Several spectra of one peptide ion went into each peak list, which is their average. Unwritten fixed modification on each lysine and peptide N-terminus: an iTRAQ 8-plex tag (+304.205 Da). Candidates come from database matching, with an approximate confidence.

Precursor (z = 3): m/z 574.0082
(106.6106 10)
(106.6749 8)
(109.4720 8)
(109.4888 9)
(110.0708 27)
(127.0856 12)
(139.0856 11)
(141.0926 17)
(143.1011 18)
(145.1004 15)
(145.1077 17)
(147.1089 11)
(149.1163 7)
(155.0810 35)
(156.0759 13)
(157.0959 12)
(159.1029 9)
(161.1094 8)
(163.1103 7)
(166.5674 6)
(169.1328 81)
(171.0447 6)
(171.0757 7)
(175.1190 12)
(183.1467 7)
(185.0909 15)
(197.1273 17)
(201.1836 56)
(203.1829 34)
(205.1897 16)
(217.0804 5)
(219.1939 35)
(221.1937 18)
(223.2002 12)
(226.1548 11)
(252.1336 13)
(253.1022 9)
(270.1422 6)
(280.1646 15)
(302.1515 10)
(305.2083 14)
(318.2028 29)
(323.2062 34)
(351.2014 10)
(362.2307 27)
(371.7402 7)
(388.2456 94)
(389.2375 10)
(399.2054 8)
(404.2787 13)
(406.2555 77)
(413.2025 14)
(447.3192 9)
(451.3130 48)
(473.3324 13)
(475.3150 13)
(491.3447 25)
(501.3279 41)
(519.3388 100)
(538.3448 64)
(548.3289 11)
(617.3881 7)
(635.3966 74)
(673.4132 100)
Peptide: TLPGPVTDPSK
Confidence: confident, 99%
Molecular formula: C63[13C]14H130N18[15N]2O23
Calculated mass: 1719.0028 Da
Explained intensity: 42%
Interpreted peaks: 252.13: internal-PGP, 305.21: intact tag, 318.20: y3++, 351.20: internal-PGPV, 406.26: b1, 413.20: internal-PVTD, 451.31: y1, 491.34: a2, 501.33: b2-H2O, 519.34: b2, 538.34: y2, 617.39: y3-H2O, 635.40: y3, 673.41: b4

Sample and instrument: This sample is of Arabidopsis thaliana origin. Fragment ions were generated by HCD.